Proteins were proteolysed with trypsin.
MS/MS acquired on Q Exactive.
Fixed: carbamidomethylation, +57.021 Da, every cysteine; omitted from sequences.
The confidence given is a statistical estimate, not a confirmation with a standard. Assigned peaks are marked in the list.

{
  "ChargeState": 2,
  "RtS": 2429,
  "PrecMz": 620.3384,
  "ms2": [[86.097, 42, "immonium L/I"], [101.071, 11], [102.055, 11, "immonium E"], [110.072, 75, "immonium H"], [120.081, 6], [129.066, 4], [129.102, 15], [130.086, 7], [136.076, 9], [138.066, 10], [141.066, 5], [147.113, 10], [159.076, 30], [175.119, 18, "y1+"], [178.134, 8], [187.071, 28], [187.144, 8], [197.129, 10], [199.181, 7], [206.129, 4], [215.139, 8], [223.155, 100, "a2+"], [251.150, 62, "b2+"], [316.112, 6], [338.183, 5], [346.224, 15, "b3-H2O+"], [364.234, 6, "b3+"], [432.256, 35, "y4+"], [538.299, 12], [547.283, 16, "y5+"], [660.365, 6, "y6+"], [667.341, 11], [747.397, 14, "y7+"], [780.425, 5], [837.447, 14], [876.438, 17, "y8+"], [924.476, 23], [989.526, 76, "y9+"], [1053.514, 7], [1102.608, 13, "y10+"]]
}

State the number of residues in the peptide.
It contains 11 residues.

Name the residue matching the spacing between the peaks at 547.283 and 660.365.
Gap 113.082: leucine or isoleucine (L/I), residue mass 113.084.

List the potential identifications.
HILESIDGSLR [0.99]
Probable second peptide in the scan: DAESGLETVYR (2+), giving b2+ = 187.07, b3+ = 316.11, y2+ = 338.18, y4+ = 538.30, y5+ = 667.34, y6+ = 780.43, y7+ = 837.45, y8+ = 924.48, y9+ = 1053.51